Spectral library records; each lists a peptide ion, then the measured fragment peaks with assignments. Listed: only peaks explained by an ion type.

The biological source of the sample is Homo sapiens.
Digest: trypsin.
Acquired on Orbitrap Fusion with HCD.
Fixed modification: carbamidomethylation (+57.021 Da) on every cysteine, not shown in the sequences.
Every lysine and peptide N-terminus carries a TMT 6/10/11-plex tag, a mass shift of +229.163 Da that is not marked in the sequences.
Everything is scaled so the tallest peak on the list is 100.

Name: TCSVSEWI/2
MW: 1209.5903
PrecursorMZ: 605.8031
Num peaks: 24
102.055 5 imm(E)
132.102 7 y1+
159.092 100 imm(W)
189.087 1 internal SE-CO
199.072 4 internal SE-H2O
217.082 5 internal SE
230.170 5 intact tag
318.181 12 y2+
331.218 4 b1+
491.249 7 b2+
550.286 4 a3+
560.270 6 b3-H2O+
578.281 23 b3+
649.355 12 a4+
659.338 3 b4-H2O+
677.350 29 b4+
736.387 4 a5+
746.372 16 b5-H2O+
764.382 34 b5+
865.430 29 a6+
875.415 22 b6-H2O+
893.425 99 b6+
1051.510 4 a7+
1079.506 5 b7+
Probability: 99%